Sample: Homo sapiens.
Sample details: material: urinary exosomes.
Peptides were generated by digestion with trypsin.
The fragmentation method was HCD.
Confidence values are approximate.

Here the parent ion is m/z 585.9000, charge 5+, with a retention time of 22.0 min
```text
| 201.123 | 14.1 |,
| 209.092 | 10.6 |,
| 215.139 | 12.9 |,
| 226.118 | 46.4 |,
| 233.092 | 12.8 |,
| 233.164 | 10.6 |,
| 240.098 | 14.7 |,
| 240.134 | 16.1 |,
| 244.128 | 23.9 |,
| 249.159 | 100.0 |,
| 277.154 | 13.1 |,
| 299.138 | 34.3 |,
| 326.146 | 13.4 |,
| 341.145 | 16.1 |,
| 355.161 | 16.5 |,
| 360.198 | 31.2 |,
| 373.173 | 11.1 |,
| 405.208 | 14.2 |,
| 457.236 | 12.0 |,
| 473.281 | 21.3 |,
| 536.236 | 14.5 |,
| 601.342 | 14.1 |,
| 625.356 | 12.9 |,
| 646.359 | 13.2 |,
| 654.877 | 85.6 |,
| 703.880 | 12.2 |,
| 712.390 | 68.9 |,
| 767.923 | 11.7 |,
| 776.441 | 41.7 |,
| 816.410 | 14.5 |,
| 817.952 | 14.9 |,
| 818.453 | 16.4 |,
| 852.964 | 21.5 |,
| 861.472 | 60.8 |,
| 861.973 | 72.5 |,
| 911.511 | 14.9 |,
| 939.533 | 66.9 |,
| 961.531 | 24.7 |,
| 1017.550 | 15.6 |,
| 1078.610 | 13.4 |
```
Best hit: LYYDKEQTVSM[Oxidation]KDNVRPLQQLGQR (confidence 0.90)
Mods: oxidation on M11
Calculated monoisotopic mass: 2924.4814 Da
Matched intensity: 55%
Cleavages seen: 8 of 23
Protein's organism: Homo sapiens
Ions assigned: 249.159 is a2 | 654.877 is y11²⁺ | 712.390 is y12²⁺ | 939.533 is y8 | 776.441 is y13²⁺ | 360.198 is y3 | 244.128 is DK internal | 473.281 is y4 | 355.161 is DKE-H2O internal | 536.236 is YDKE internal | 201.123 is TV internal | 601.342 is y5 | 1078.610 is y9-NH3 | 646.359 is y11-NH3²⁺ | 277.154 is b2 | 703.880 is y12-NH3²⁺ | 457.236 is KDNV internal | 767.923 is y13-NH3²⁺ | 373.173 is DKE internal